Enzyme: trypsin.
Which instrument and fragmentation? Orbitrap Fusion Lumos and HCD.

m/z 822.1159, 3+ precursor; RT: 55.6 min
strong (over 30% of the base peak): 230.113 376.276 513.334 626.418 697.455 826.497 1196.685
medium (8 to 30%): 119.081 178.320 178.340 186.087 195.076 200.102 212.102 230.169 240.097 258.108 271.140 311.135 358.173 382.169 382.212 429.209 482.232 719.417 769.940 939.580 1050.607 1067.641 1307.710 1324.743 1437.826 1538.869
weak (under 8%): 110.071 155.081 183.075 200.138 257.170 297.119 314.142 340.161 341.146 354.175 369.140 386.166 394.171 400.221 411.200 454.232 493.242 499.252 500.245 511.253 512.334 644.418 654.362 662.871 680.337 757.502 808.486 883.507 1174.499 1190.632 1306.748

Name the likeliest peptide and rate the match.
TQQAAQANITLQEQIEAIHK[TMT6plex] - 99%

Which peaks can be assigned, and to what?
110.071 H immonium, 186.087 internal-AN, 200.102 internal-QA, 212.102 b2-H2O, 230.113 b2, 230.169 intact tag, 240.097 internal-QE-H2O, 257.170 y2^2, 258.108 internal-QE, 271.140 internal-QAA, 340.161 b3-H2O, 341.146 b3-NH3, 358.173 b3, 376.276 y1, 386.166 internal-QEQ, 400.221 internal-ANIT, 411.200 b4-H2O, 429.209 b4, 482.232 b5-H2O, 499.252 internal-LQEQ, 500.245 b5, 513.334 y2, 626.418 y3, 654.362 y9-NH3^2, 662.871 y9^2, 697.455 y4, 719.417 y10^2, 769.940 y11^2, 808.486 y5-H2O, 826.497 y5, 883.507 y13^2, 939.580 y6, 1050.607 y7-NH3, 1067.641 y7, 1196.685 y8, 1307.710 y9-NH3, 1324.743 y9, 1437.826 y10, 1538.869 y11

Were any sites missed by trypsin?
No missed cleavages.

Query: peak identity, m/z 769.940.
The signal at m/z 769.940 is annotated y11^2: the last 11 residues (TLQEQIEAIHK), charge 2+.

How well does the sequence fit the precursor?
Calculated m/z 822.1168 implies an error of -1.0 ppm.